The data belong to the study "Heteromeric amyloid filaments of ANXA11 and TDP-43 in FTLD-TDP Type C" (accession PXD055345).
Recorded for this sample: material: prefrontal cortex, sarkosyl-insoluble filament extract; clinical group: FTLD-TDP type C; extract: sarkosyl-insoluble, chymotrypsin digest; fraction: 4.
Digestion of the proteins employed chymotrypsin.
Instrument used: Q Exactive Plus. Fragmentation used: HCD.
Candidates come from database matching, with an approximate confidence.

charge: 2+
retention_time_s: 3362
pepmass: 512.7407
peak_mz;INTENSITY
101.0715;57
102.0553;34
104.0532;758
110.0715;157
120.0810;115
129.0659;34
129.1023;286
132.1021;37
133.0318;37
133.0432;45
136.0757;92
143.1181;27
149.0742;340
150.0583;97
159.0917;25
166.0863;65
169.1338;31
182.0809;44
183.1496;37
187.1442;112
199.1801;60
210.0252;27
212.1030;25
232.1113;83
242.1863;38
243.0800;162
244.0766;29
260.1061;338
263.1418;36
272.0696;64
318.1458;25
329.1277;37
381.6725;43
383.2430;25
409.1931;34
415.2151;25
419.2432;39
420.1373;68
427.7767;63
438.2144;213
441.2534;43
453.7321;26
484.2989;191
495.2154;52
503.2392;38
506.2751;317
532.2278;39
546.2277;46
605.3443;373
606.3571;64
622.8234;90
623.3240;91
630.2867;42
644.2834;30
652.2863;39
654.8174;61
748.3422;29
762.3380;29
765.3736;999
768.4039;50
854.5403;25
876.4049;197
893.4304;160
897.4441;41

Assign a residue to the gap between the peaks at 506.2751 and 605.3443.
Measured gap 99.0692 versus residue mass 99.0684: a match to valine (V).

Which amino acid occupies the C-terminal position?
Leucine or isoleucine, i.e. L/I.

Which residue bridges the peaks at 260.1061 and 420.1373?
The match is cysteine (C) with carbamidomethylation: gap 160.0312, residue mass 160.0306.

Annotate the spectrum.
ion	m/z
y1+ +L	132.1021
y2+ +M	263.1418
y3+ +R	419.2432
y4+ +S	506.2751
y5+ +V	605.3443
y6+ +C(cam)	765.3736
y7+ +Q	893.4304
b2+ +MQ	260.1061
b3+ +C(cam)	420.1373
b6+ +VSR	762.3380
b6++	381.6725
y6-NH3+	748.3422
y7-NH3+	876.4049
y7-H2O++	438.2144
b2-NH3+	243.0800
a2+	232.1113
internal C(cam)VSR	503.2392
immonium Q	101.0715
immonium M	104.0532
immonium C(cam)	133.0432

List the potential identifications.
#1 MQC(cam)VSRML (secure)

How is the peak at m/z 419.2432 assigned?
m/z 419.2432 is y3+: the last 3 residues (RML), charge 1+.

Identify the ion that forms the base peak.
The peak at m/z 765.3736 is assigned to y6+, which represents the last 6 residues (CVSRML), charge 1+.